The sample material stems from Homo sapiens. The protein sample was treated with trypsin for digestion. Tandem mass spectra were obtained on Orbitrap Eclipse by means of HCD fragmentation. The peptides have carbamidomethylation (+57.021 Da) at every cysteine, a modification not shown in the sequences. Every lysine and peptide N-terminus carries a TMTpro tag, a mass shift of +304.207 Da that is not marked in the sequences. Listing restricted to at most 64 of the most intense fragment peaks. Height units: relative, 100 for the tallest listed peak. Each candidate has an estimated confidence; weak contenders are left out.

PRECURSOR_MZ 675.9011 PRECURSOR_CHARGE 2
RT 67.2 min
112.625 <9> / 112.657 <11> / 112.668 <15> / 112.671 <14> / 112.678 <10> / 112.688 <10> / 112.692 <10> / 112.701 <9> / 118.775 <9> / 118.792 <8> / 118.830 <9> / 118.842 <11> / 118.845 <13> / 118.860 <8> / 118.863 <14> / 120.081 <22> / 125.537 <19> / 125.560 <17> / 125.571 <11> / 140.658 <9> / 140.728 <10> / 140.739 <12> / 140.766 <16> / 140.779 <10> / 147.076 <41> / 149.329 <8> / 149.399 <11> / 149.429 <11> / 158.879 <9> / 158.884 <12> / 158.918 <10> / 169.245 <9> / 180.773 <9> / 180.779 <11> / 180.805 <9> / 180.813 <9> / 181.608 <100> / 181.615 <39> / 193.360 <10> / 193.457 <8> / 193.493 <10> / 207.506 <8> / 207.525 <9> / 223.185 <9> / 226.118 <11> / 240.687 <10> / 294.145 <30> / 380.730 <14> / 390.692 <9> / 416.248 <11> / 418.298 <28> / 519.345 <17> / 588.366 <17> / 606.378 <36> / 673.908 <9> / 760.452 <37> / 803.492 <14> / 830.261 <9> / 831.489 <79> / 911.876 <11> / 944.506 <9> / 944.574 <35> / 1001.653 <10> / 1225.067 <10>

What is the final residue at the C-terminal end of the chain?
Q = glutamine.

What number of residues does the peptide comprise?
Residue count: 10.

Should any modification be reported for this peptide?
No, there is none to report.

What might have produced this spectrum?
LTSPGALLFQ (99%)

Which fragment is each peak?
147.08 y(1) | 294.15 y(2) | 418.30 b(1) | 519.35 b(2) | 606.38 b(3) | 760.45 b(5) | 831.49 b(6) | 944.57 b(7) | 588.37 b(3)-H2O | 803.49 a(6) | 226.12 PGA internal | 120.08 imm(F)